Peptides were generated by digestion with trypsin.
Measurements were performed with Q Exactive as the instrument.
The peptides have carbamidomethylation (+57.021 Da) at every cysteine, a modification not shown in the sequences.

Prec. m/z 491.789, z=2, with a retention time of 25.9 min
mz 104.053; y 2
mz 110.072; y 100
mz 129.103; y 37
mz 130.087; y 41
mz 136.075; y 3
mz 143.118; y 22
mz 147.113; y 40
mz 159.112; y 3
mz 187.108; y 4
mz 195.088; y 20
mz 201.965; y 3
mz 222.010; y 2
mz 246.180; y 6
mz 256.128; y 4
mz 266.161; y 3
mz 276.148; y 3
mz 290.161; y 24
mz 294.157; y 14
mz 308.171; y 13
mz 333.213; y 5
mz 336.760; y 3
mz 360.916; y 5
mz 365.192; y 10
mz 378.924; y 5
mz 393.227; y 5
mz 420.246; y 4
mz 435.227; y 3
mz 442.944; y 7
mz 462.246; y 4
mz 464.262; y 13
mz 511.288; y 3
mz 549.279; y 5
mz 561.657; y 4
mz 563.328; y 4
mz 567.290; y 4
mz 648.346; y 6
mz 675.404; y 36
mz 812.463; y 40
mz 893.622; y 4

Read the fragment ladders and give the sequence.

For the precursor at m/z 491.789 in charge state 2+, the neutral mass is 981.563 Da.

y series read C-terminus first; origin at water plus a proton (19.018):
y1 147.113: +128.095 = K
y2 246.180: +99.067 = V
y3 333.213: +87.033 = S
y4 420.246: +87.033 = S
y(n) 675.404: +255.158 = a gap, perhaps R + V
y(n) 812.463: +137.059 = H
From the last y ion to the whole peptide (MH+): 170.11 = a gap, perhaps A + V, or G + L/I

From a start of one proton (1.007), the b ions read from the N-terminal end:
b(n) 308.171: +307.164 = an open gap
b(n) 365.192: +57.021 = G
b(n) 464.262: +99.070 = V
b(n) 563.328: +99.066 = V

Putting the steps together: [gap 170.11]HGVVSSVK. This is not a full sequence.

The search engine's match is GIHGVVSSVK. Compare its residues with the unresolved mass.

Gap 170.11 -> GI (170.106)
Its calculated mass is 981.561 Da, and the precursor gives 981.563.

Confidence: 99%
Marked peaks: 110.072 H immonium | 129.103 y1-H2O | 130.087 y1-NH3 | 143.118 a2 | 147.113 y1 | 159.112 VS-CO internal | 187.108 VS internal | 195.088 HG internal | 246.180 y2 | 290.161 b3-H2O | 294.157 HGV internal | 308.171 b3 | 333.213 y3 | 365.192 b4 | 393.227 HGVV internal | 420.246 y4 | 464.262 b5 | 563.328 b6 | 675.404 y7 | 812.463 y8